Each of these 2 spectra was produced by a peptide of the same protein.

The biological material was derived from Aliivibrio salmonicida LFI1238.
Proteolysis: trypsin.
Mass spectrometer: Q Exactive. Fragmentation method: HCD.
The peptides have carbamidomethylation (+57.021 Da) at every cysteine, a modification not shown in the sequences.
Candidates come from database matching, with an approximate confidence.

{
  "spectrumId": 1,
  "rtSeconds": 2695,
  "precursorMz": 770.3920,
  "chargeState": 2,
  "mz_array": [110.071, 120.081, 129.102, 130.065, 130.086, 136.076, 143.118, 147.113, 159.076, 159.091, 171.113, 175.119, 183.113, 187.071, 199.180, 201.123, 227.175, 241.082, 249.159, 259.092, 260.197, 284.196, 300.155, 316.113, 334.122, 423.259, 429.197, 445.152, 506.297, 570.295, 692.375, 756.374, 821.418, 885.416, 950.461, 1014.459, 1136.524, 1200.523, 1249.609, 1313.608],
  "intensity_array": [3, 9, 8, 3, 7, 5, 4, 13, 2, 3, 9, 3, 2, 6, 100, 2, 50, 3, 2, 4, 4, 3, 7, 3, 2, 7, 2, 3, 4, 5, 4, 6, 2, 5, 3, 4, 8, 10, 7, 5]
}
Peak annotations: y1-18 (129.10), y1-17 (130.09), imm(Y) (136.08), internal LG-28 (143.12), y1 (147.11), internal GE-28 (159.08), imm(W) (159.09), internal LG (171.11), internal GE (187.07), a2 (199.18), b2 (227.18), internal EE-18 (241.08), internal EE (259.09), y2 (260.20), internal ILG (284.20), internal LGE (300.16), internal GEE (316.11), internal WM(+15.99) (334.12), y3 (423.26), internal LGEE (429.20), y4-64 (506.30), y4 (570.30), y5-64 (692.38), y5 (756.37), y6-64 (821.42), y6 (885.42), y7-64 (950.46), y7 (1014.46), y9-64 (1136.52), y9 (1200.52), y10-64 (1249.61), y10 (1313.61)
Top candidate: LILGEEEWM(+15.99)YIK
Confidence: very high

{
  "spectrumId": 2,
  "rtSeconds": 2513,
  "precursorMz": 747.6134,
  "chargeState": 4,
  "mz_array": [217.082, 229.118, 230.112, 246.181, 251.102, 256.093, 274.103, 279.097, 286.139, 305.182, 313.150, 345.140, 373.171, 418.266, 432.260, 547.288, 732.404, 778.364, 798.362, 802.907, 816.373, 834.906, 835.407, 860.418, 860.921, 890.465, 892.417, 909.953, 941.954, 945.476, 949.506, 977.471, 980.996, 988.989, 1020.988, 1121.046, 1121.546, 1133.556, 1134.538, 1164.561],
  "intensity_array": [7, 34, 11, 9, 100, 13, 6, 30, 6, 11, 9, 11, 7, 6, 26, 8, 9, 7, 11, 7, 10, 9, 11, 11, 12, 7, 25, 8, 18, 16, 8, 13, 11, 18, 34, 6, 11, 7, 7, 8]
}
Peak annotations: b2 (229.12), internal TGA (230.11), y2 (246.18), internal DTG-18 (256.09), internal DTG (274.10), internal AVD (286.14), internal DTGA (345.14), internal SAVD (373.17), y3 (432.26), y4 (547.29), y6 (732.40), y12^2+ (778.36), y13-64^2+ (802.91), b9-18 (816.37), y13^2+ (834.91), y13^2+ iso1 (835.41), y14-64^2+ (860.42), y14-64^2+ iso1 (860.92), y14^2+ (892.42), y15-64^2+ (909.95), y15^2+ (941.95), y16-64^2+ (945.48), y16^2+ (977.47), y17-64^2+ (988.99), y17^2+ (1020.99), y19^2+ (1121.05), y19^2+ iso1 (1121.55), y20^2+ (1164.56)
Top candidate: IDTGATTSSISAVDIEM(+15.99)FERDGKDWVK
Confidence: very high

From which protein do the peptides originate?
Lipoprotein (VSAL_II0788, B6ES57).

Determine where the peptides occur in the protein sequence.
LILGEEEWMYIK (83-94), IDTGATTSSISAVDIEMFERDGKDWVK (104-130).

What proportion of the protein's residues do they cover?
18% of the protein: 39 of 222 residues.